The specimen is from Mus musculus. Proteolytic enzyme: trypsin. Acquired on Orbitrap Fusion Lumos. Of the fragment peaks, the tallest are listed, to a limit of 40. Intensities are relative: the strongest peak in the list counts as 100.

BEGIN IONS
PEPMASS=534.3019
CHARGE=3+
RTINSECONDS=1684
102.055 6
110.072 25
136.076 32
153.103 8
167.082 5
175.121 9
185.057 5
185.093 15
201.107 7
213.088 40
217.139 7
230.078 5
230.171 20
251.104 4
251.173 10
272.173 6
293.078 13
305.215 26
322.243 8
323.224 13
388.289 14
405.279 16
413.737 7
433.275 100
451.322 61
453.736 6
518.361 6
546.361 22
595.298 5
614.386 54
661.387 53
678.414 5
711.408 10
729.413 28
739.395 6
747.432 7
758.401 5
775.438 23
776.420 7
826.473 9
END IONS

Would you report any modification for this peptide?
Yes, the peptide is modified: a TMTpro tag on the N-terminus and a TMTpro tag on K8.

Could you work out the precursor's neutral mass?
Subtract 1.00728 from the m/z and multiply the result by 3: 1599.884 Da.

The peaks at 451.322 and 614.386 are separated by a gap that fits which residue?
Gap 163.064: tyrosine (Y), residue mass 163.063.

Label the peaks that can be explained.
451.322 → y1
614.386 → y2
729.413 → y3
826.473 → y4
413.737 → y4(2+)
433.275 → b1
546.361 → b2
661.387 → b3
775.438 → b4
711.408 → y3-18
758.401 → b4-17
405.279 → a1
518.361 → a2
747.432 → a4
185.093 → int(PD-28)
213.088 → int(PD)
230.078 → int(DN)
136.076 → imm. Y
305.215 → intact tag

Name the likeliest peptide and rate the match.
(+304.21)-QIDNPDYK(+304.21) - confident, 99%

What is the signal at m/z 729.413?
Identity of m/z 729.413: y3 - the last 3 residues (DYK), charge 1+.

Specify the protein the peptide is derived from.
Calreticulin (Calr, P14211), residues 279 to 286.

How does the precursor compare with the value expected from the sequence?
Compared with the calculated m/z (534.2991), the error amounts to +5.3 ppm.

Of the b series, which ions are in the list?
b1, b2, b3 and b4.